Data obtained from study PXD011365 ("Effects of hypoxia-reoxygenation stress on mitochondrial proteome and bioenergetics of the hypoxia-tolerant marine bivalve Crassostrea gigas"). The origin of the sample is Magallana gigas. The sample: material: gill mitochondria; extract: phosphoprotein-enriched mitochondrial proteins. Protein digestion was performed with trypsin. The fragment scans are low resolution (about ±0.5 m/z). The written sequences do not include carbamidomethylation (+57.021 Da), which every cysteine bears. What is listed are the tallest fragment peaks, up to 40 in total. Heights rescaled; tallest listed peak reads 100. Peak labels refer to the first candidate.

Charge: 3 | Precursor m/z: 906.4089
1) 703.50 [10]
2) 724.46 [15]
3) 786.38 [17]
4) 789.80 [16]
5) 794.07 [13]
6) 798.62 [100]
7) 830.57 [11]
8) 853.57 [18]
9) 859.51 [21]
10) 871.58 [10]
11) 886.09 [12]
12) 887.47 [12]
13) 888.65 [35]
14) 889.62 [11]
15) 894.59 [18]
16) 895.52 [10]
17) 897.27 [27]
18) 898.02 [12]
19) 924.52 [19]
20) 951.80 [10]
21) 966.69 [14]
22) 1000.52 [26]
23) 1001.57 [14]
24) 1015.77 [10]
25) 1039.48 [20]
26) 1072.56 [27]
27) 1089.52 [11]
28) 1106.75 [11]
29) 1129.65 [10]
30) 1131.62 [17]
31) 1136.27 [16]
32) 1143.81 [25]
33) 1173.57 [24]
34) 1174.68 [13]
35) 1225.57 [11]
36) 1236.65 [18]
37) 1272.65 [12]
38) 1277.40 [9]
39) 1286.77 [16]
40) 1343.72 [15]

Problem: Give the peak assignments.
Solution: {"y6": 724.46, "y7 +E": 853.57, "y8 +A": 924.52, "y9 +D": 1039.48, "y11 +GE": 1225.57, "y14(2+) +NCS": 794.07, "y17(2+) +TIM": 966.69, "b7": 786.38, "b8 +T": 887.47, "b9 +I": 1000.52, "b10 +M": 1131.62, "b12(2+) +NC": 703.50, "b20(2+)": 1136.27, "b22(2+) +NS": 1236.65, "b16-H2O(2+)": 888.65, "y15(2+) or a8": 859.51, "b9 M+1": 1001.57}

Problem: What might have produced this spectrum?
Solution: KLDSNEVTIMNCSGEDAENYNSVK, probability 0.99

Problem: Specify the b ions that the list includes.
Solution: b7, b8, b9, b10, b12, b20 and b22.